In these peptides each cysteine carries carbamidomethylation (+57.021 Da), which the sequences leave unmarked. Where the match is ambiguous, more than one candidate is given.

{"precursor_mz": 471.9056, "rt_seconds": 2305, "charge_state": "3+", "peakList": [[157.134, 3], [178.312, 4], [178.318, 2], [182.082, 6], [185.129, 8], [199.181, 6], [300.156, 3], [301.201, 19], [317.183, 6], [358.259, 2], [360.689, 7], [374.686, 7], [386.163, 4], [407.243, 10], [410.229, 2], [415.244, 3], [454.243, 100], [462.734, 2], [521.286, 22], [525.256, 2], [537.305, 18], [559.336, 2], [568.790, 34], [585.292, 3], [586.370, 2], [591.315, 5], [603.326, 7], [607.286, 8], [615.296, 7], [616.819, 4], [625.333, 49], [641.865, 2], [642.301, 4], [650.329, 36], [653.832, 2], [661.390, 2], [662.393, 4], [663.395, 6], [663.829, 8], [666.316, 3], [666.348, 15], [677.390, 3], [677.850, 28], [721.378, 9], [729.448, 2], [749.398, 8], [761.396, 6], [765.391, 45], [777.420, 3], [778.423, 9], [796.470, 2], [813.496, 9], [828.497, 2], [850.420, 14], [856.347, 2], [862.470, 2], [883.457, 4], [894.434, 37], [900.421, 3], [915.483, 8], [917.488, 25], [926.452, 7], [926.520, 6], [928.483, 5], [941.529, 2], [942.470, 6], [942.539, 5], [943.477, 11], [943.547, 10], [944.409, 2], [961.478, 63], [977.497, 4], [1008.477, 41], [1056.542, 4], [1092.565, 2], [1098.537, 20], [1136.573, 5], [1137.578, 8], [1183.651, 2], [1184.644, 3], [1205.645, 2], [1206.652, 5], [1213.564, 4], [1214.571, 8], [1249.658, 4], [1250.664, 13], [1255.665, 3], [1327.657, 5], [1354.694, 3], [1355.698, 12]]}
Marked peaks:
m/z 182.08: y1 +Y
m/z 537.31: y4 +NKI
m/z 666.35: y5 +E
m/z 862.47: y7 +PV
m/z 977.50: y8 +D
m/z 615.30: y10++ +DH
m/z 407.24: z3 +KIY
m/z 521.29: z4 +N
m/z 650.33: z5 +E
m/z 749.40: z6 +V
m/z 961.48: z8 +DP
m/z 1098.54: z9 +H
m/z 1213.56: z10 +D
m/z 607.29: z10++
m/z 663.83: z11++ +L
m/z 185.13: b2 +AL
m/z 300.16: b3 +D
m/z 374.69: b7++
m/z 616.82: b11++
m/z 317.18: c3 +ALD
m/z 454.24: c4 +H
m/z 765.39: c7 +DPV
m/z 894.43: c8 +E
m/z 1008.48: c9 +N
m/z 1136.57: c10 +K
m/z 568.79: c10++
m/z 1249.66: c11 +I
m/z 625.33: c11++
m/z 1214.57: z10+H
m/z 1327.66: z11+H
m/z 157.13: a2
Candidates:
1) ALDHDPVENKIY [0.99]
Monoisotopic mass: 1412.6936 Da
Bonds covered: 11 of 11
Taxon: Homo sapiens

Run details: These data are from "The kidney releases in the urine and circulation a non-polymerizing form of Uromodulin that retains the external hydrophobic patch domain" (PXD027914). The sample originates from Homo sapiens. The sample: method: Orbitrap Fusion Lumos, chymotrypsin digest, EThcD. The digesting enzyme was chymotrypsin. The peptide ions were fragmented by EThcD.